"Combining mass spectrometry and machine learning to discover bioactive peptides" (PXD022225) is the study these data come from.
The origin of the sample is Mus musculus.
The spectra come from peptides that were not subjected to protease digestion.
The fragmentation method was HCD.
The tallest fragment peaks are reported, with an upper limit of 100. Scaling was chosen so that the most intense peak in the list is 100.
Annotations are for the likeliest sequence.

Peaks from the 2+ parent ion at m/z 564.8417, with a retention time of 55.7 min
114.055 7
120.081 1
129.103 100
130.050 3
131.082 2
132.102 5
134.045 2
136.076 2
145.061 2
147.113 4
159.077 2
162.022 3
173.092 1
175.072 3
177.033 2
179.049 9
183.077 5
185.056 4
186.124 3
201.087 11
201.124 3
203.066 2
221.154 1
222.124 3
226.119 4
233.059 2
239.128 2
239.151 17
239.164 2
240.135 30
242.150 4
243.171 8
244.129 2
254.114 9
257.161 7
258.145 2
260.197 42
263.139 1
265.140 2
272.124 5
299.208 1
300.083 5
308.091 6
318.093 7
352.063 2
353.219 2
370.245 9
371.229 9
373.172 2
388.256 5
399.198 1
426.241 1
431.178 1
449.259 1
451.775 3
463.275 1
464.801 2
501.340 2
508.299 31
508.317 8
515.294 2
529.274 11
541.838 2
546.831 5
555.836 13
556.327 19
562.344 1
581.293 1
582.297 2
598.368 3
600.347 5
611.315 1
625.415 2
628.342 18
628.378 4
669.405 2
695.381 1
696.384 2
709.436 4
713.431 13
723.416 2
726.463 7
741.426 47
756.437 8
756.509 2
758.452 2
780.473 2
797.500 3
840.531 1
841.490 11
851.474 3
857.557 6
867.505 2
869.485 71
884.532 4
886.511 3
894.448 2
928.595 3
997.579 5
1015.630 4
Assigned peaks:
132.102 y1
260.197 y2
388.256 y3
501.340 y4
756.509 y6
857.557 y7
928.595 y8
464.801 y8²⁺
1015.630 y9
508.317 y9²⁺
114.055 b1
201.087 b2
272.124 b3
373.172 b4
529.274 b5
265.140 b5²⁺
628.342 b6
741.426 b7
869.485 b8
997.579 b9
243.171 y2-NH3
371.229 y3-NH3
370.245 y6-NH3²⁺
840.531 y7-NH3
183.077 b2-H2O
254.114 b3-H2O
611.315 b6-NH3
723.416 b7-H2O
851.474 b8-H2O
426.241 b8-H2O²⁺
173.092 a2
244.129 a3
600.347 a6
713.431 a7
841.490 a8
555.836 p-H2O²⁺
556.327 p-NH3²⁺
131.082 int SA-CO
159.077 int SA
242.150 int IQ
257.161 int QK
Sequences that fit:
1. (ac)-ASATRVIQKL 99%
Chemical formula: C49H89N15O15 | Calculated mass: 1127.6663 Da | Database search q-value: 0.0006 | Species: Mus musculus | Precursor neutral mass: 1127.669 Da | Stretches of unproven order: none